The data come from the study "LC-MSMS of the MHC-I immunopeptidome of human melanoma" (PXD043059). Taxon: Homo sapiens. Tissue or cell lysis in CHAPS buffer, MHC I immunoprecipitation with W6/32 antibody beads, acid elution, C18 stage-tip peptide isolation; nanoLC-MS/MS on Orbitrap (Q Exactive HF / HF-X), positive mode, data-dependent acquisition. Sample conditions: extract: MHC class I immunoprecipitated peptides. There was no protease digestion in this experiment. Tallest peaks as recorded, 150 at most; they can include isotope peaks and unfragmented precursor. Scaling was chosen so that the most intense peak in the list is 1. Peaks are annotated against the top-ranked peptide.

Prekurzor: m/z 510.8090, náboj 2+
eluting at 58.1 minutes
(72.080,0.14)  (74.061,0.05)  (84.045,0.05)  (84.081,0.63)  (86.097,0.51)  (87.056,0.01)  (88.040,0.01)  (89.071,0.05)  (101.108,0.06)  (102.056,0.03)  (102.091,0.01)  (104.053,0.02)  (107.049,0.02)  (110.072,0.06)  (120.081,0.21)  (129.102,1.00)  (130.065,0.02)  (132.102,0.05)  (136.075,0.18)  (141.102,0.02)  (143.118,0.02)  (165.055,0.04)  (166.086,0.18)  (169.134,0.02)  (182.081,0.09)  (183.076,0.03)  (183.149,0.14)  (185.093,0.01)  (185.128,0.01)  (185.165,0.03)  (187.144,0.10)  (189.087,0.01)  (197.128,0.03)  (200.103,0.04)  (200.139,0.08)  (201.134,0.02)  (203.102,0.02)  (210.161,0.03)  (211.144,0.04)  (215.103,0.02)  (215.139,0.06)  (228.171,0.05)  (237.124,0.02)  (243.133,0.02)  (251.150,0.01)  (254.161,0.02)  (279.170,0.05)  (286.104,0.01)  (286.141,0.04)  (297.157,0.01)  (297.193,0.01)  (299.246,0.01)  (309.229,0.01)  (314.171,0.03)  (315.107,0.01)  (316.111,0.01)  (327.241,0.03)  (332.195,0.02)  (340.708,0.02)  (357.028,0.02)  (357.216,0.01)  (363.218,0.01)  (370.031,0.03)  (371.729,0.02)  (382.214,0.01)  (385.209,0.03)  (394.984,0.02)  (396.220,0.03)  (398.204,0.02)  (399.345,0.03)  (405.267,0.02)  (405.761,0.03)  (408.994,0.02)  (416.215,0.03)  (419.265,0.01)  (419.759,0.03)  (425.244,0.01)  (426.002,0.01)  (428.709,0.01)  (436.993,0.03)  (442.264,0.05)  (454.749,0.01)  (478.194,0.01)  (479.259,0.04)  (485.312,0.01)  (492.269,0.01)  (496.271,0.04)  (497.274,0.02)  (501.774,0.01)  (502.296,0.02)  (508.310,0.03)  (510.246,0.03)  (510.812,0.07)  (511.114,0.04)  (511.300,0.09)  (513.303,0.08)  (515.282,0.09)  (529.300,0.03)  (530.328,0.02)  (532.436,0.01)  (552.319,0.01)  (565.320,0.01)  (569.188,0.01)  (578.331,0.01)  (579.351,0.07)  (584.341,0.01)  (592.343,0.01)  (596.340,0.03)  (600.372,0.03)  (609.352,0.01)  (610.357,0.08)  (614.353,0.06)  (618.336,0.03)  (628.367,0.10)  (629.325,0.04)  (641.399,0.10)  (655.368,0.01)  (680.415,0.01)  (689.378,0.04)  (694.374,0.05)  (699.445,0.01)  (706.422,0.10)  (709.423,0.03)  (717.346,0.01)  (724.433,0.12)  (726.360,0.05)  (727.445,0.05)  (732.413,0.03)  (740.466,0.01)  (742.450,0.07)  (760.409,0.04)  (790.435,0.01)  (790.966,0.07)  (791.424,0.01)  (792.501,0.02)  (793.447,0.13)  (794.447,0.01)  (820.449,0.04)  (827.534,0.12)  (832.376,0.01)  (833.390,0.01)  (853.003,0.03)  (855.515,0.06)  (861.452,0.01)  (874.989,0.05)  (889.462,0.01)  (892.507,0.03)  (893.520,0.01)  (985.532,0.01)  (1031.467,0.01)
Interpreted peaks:
- 166.086: y1
- 279.170: y2
- 508.310: y4
- 579.351: y5
- 694.374: y6
- 793.447: y7
- 892.507: y8
- 228.171: b2
- 327.241: b3
- 442.264: b4
- 513.303: b5
- 641.399: b6
- 742.450: b7
- 371.729: b7^2+
- 855.515: b8
- 210.161: b2-H2O
- 211.144: b2-NH3
- 309.229: b3-H2O
- 425.244: b4-NH3
- 496.271: b5-NH3
- 724.433: b7-H2O
- 363.218: b7-NH3^2+
- 419.265: b8-H2O^2+
- 419.759: b8-NH3^2+
- 101.108: a1
- 299.246: a3
- 827.534: a8
- 502.296: precursor-NH3^2+
- 286.141: int(VDA)
- 314.171: int(VVD)
- 385.209: int(VVDA)
- 416.215: int(DAKT)
- 72.080: imm. V
- 74.061: imm. T
- 84.081: imm. K-NH3
- 86.097: imm. L/I
- 88.040: imm. D
- 120.081: imm. F
- 794.447: y7 13C
Plausible peptides:
#1 KVVDAKTIF (99%)
Precursor mass error: +1.9 ppm | Explained intensity: 42% | Bonds covered: 8 of 8 | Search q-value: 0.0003 | Protein: Histone-binding protein RBBP4 (RBBP4, Q09028) | Stretches of unproven order: none